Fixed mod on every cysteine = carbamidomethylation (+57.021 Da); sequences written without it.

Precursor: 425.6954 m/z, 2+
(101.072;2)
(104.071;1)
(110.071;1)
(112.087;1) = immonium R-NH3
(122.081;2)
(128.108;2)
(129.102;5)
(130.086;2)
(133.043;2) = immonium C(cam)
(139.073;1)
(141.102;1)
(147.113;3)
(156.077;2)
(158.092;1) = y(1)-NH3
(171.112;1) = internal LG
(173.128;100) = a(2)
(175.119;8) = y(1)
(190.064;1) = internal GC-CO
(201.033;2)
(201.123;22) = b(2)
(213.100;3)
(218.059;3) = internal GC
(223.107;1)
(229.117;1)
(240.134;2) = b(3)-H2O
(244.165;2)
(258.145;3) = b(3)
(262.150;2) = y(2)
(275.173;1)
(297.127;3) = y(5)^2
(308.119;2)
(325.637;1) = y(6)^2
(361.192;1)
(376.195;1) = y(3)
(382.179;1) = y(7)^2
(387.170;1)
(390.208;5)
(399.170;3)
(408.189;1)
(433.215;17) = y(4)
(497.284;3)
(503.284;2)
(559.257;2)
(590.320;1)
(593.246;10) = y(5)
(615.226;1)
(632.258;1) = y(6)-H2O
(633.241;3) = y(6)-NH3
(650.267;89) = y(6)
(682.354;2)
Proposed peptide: SLGCGNSR 0.99
Modified residues: only the fixed ones
Molecular formula: C31H55N13O13S
Share of listed intensity explained: 83%
Bond coverage: 7 of 7
From protein: Thylakoid lumenal protein TL20.3, chloroplastic (AXG93_2556s1120, A0A176VEU9)
Measured neutral mass: 849.376 Da

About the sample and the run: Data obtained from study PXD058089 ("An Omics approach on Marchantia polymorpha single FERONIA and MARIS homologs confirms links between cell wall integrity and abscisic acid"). The biological material was derived from Marchantia polymorpha. The sample: run type: fraction series; material: thallus with rhizoids; pooled conditions: Tak-1, Tak-2, Mpfer-1, Mpmri-1; extract: strong cation exchange fractionation; fraction: SCX fraction 6. Peptides were generated by digestion with trypsin. Tandem mass spectra were obtained on Q Exactive Plus by means of HCD fragmentation.